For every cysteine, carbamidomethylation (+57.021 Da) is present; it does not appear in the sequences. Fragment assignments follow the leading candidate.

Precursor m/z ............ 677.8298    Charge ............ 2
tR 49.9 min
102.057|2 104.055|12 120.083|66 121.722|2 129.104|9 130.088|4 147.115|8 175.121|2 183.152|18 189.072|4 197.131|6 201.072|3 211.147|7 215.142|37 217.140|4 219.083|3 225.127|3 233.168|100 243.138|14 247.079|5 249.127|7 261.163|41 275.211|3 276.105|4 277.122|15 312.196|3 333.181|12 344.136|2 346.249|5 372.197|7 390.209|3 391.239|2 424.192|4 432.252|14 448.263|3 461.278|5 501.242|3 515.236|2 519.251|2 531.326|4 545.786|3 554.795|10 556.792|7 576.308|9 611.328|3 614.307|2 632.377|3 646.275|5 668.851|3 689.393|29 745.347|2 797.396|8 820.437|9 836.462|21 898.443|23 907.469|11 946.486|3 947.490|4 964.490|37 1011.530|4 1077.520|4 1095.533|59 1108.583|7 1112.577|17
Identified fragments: y1 at 147.115, y3 at 391.239, y4 at 448.263, y5 at 611.328, y7 at 797.396, y8 at 898.443, y9 at 1011.530, y10 at 1108.583, y10++ at 554.795, b2 at 247.079, b3 at 344.136, y1-H2O at 129.104, y1-NH3 at 130.088, y10-H2O++ at 545.786, a2 at 219.083, int. PIT at 312.196, imm(E) at 102.057, imm(M) at 104.055, imm(F) at 120.083
Assignment: MDPITGEYGPFK (99%)
Molecular formula: C62H91N13O19S | Calculated mass: 1353.6275 Da | Observed mass: 1353.645 Da | Order not shown by the fragments: M1-D2, G6-E7, P10-F11
Looks chimeric with: EIFEFIDDAKK, 2+, precursor 677.86. Ions: b2 at 243.138, y2 at 275.211, y3 at 346.249, b3 at 390.209, y4 at 461.278, b4 at 519.251, y5 at 576.308, y6 at 689.393, y7 at 836.462, y9 at 1112.577

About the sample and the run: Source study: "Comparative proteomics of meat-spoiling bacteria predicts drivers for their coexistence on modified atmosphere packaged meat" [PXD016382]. Experimental condition: material: bacterial cells; medium: meat simulation medium; time: exponential growth phase. Digestion: trypsin. Acquisition details: instrument Q Exactive HF-X, fragmentation HCD.